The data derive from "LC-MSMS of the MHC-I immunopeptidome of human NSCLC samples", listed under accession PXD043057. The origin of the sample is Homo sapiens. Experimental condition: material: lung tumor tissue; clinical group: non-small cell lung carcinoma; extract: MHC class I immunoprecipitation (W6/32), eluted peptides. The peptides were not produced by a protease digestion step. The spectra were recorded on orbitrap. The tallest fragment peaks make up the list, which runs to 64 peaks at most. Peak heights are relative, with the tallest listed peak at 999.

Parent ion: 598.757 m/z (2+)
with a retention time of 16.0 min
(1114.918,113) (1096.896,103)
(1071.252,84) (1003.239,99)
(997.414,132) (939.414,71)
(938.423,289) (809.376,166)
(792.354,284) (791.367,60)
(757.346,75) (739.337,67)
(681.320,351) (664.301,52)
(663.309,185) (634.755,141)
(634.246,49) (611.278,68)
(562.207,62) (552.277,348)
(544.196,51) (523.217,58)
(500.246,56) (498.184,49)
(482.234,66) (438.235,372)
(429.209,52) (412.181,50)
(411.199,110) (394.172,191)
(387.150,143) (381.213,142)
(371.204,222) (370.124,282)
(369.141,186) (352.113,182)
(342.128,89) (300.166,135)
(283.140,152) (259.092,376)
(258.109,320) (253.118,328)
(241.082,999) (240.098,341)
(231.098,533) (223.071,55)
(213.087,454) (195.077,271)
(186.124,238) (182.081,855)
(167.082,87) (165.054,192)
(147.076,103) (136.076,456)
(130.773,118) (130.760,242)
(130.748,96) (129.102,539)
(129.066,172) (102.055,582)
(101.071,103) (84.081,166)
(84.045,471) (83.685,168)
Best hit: EEEQENGKAY
Estimated probability: 0.99
Monoisotopic mass: 1195.4993 Da; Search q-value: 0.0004; Protein's organism: Homo sapiens; Observed mass: 1195.499 Da
Annotation: [(84.045, "immonium E-H2O"), (84.081, "immonium K-NH3"), (101.071, "immonium Q"), (102.055, "a1+"), (136.076, "immonium Y"), (182.081, "y1+"), (186.124, "GK internal"), (231.098, "a2+"), (240.098, "EQ-H2O internal"), (241.082, "b2-H2O+"), (253.118, "y2+"), (258.109, "EQ internal"), (259.092, "b2+"), (300.166, "NGK internal"), (369.141, "EEQ-H2O internal"), (370.124, "b3-H2O+"), (371.204, "NGKA internal"), (381.213, "y3+"), (387.150, "EEQ internal"), (429.209, "ENGK internal"), (438.235, "y4+"), (498.184, "b4-H2O+"), (552.277, "y5+"), (663.309, "y6-H2O+"), (681.320, "y6+"), (791.367, "y7-H2O+"), (792.354, "y7-NH3+"), (809.376, "y7+"), (938.423, "y8+"), (997.414, "b9-H2O+")]